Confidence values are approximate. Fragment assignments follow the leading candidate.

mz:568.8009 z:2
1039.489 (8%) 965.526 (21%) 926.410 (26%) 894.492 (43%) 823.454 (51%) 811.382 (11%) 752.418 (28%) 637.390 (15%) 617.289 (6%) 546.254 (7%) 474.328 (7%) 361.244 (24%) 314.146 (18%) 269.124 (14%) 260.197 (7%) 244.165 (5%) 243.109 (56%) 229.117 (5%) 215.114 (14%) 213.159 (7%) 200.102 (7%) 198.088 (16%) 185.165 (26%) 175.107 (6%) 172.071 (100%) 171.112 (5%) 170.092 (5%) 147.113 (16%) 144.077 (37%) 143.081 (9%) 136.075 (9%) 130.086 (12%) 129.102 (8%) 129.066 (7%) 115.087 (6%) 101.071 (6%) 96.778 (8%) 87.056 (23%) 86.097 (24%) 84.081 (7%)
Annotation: immonium K-NH3 (84.081), immonium L/I (86.097), a1 (87.056), int(GA-CO) (101.071), int(AA-CO) (115.087), int(GA) (129.066), y1-H2O (129.102), y1-NH3 (130.086), immonium Y (136.075), int(AA) (143.081), a2 (144.077), y1 (147.113), b2 (172.071), int(GAA) (200.102), a3 (215.114), b3 (243.109), y2 (260.197), b4 (314.146), y3 (361.244), y4 (474.328), y5 (637.390), y6 (752.418), y7 (823.454), y8 (894.492), y9 (965.526)
Suggested sequence: [+57.0215]-GGAAADYITIK
Confidence: 75%
Not ruled out: none in contention
Observed mass: 1135.587 Da

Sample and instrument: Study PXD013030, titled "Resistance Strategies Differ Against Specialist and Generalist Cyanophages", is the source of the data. Experimental condition: organism: Synechococcus; treatment: cyanophage infection. The sample was digested using trypsin. Spectra from Q Exactive, fragmentation method HCD.